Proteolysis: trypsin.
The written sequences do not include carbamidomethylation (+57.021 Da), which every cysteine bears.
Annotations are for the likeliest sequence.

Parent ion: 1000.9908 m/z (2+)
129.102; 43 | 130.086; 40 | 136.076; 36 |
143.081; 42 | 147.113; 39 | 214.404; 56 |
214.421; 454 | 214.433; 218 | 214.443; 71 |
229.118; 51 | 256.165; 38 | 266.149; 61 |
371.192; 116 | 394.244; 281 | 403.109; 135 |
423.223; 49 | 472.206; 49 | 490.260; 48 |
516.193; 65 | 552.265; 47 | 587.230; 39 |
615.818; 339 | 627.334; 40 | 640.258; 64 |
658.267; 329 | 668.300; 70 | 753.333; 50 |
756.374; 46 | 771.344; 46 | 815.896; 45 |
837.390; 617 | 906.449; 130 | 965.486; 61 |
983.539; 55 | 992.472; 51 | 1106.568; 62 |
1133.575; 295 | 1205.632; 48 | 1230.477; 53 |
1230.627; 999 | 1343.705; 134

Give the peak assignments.
y1+ (147.113); y7+ (837.390); y8+ (965.486); y10+ (1133.575); y11+ (1230.627); y11++ (615.818); y12+ (1343.705); y15++ (815.896); b2+ (143.081); b3+ (256.165); b4+ (371.192); b7+ (658.267); b8+ (771.344); y1-H2O+ (129.102); y1-NH3+ (130.086); b7-H2O+ (640.258); b8-H2O+ (753.333); precursor-NH3++ (992.472); ID internal (229.118); PPA internal (266.149); PPAK internal (394.244); DGDD internal (403.109); DLPP internal (423.223)

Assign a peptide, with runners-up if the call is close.
AAIDGDDLPPAKPGQCFTK, probability 0.99

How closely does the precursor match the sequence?
A theoretical m/z of 1000.9909 puts the error at -0.1 ppm.

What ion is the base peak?
For m/z 1230.627, the assignment is y11+: the last 11 residues (PPAKPGQCFTK), charge 1+.